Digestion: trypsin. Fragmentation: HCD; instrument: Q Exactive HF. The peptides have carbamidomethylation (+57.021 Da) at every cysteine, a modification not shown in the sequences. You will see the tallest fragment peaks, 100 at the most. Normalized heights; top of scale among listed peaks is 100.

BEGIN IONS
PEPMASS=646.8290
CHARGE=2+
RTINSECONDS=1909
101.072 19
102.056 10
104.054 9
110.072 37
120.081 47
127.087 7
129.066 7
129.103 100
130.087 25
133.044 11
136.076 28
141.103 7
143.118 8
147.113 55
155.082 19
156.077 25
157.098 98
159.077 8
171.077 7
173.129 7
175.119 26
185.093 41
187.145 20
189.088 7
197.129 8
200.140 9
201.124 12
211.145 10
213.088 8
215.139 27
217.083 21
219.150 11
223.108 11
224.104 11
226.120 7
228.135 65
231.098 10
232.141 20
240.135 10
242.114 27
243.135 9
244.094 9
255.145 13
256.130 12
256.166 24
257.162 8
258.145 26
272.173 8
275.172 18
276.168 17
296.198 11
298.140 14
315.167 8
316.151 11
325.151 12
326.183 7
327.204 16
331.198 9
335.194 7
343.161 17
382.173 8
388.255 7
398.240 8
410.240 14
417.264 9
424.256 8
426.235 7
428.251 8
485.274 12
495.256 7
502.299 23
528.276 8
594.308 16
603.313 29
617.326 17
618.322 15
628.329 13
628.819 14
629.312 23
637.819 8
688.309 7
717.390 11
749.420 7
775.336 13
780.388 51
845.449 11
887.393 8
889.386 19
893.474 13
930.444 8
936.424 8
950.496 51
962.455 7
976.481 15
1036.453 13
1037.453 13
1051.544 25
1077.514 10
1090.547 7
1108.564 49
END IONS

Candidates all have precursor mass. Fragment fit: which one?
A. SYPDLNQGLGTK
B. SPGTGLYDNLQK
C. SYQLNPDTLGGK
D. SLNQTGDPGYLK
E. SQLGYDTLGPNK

B, that is, SPGTGLYDNLQK. Matched b and y ions per candidate: 3 for A, 14 for B, 2 for C, 4 for D and 2 for E.

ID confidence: 0.99
Ions assigned:
y1-H2O: 129.10
a2: 157.10
y1: 147.11
y6: 780.39
y8: 950.50
y10: 1108.56
b2: 185.09
y11^2: 603.31
imm Y: 136.08
b3: 242.11
y2-NH3: 258.15
y1-NH3: 130.09
y9: 1051.54
y4: 502.30
imm Q: 101.07
y2: 275.17
b4: 343.16
y5: 617.33
y11-H2O^2: 594.31
y7: 893.47
int(PGT): 256.13
b4-H2O: 325.15
y4-NH3: 485.27
b3-H2O: 224.10
y2-H2O: 257.16
parent-H2O^2: 637.82
a4: 315.17
b9-H2O: 887.39
b5-H2O: 382.17
b6-H2O: 495.26
y10-H2O: 1090.55
int(PGTGL): 426.24
y3: 388.26